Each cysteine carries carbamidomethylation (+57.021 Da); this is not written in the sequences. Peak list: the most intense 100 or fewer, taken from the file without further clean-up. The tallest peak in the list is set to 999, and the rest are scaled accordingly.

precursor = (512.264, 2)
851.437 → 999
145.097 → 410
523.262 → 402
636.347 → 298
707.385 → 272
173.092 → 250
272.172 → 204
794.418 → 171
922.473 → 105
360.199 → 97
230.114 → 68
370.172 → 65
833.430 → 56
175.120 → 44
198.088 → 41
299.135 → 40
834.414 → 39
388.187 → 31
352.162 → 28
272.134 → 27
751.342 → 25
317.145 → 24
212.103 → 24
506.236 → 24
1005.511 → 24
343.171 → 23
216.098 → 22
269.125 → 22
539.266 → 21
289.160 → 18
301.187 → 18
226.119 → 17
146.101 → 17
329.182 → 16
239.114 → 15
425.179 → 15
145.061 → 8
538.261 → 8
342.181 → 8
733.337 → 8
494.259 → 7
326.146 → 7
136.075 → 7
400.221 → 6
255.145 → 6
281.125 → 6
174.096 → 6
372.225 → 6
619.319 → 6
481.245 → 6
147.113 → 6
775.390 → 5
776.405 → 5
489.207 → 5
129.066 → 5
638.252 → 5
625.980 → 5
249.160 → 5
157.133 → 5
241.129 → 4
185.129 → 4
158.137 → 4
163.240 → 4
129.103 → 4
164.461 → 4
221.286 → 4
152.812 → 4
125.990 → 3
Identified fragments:
175.120: y1
289.160: y2
360.199: y3
523.262: y4
636.347: y5
707.385: y6
794.418: y7
851.437: y8
922.473: y9
173.092: b2
230.114: b3
317.145: b4
388.187: b5
272.134: y2-NH3
343.171: y3-NH3
506.236: y4-NH3
619.319: y5-NH3
776.405: y7-H2O
833.430: y8-H2O
834.414: y8-NH3
212.103: b3-H2O
299.135: b4-H2O
370.172: b5-H2O
145.097: a2
129.066: internal-AG
145.061: internal-GS
157.133: internal-AI-CO
185.129: internal-AI
198.088: internal-AGS-H2O
216.098: internal-AGS
329.182: internal-GSAI
136.075: immonium Y
146.101: a2 13C
174.096: b2 13C
Proposed sequence: TAGSAIYANR
ID confidence: almost certain, 99%
Molecular formula: C43H70N14O15 | Theoretical neutral mass: 1022.5145 Da | Cleavages seen: 9 of 9 | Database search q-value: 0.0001 | Precursor neutral mass: 1022.513 Da | Residues the ladder does not order: none

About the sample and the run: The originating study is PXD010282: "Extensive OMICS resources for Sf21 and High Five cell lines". The study covers Spodoptera frugiperda and Trichoplusia ni. Conditions of this sample: strain: High Five; material: cells; extract: tryptic peptides, high pH reversed-phase prefractionated; method: MaxQuant Andromeda peak list, HCD FTMS. Digestion: trypsin. The peak lists were processed by MaxQuant, which moves fragments of known charge to their 1+ m/z.